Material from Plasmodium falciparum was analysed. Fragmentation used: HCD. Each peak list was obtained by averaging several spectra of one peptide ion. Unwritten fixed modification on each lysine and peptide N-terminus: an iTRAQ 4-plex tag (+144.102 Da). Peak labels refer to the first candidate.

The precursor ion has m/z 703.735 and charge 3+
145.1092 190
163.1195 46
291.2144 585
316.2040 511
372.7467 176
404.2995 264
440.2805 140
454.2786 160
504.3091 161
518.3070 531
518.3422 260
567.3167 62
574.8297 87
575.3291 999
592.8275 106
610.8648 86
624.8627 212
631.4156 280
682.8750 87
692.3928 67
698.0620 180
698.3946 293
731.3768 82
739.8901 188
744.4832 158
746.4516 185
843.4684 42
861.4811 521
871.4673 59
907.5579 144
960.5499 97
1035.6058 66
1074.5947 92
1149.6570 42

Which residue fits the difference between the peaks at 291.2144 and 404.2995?
The spacing of 113.0851 matches leucine or isoleucine (L/I), whose residue mass is 113.0841.

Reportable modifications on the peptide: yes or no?
No, nothing to report.

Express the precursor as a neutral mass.
The value is 2108.183 Da, the product of (m/z − 1.00728) and 3.

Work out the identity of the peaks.
291.2144,y1+ +K
404.2995,y2+ +I
518.3422,y3+ +N
746.4516,y5+ +DL
861.4811,y6+ +D
960.5499,y7+ +V
1074.5947,y8+ +N
316.2040,b3++ +VKD
744.4832,b4+ +I
372.7467,b4++
907.5579,b5+ +Y
454.2786,b5++
1035.6058,b6+ +Q
518.3070,b6++
1149.6570,b7+ +N
575.3291,b7++
624.8627,b8++ +V
739.8901,b10++ +DD
843.4684,y6-H2O+
592.8275,y9-H2O++
731.3768,b10-NH3++
698.0620,precursor-NH3+++
145.1092,tag ion
698.3946,precursor-NH3+++ isotope

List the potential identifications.
VKDIYQNVDDLNIK, 99%

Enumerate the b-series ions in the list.
b3, b4, b5, b6, b7, b8 and b10.

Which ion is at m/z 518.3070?
mz=518.3070; ion=b6++; description=the first 6 residues (VKDIYQ), charge 2+

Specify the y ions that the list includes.
y1, y2, y3, y5, y6, y7 and y8.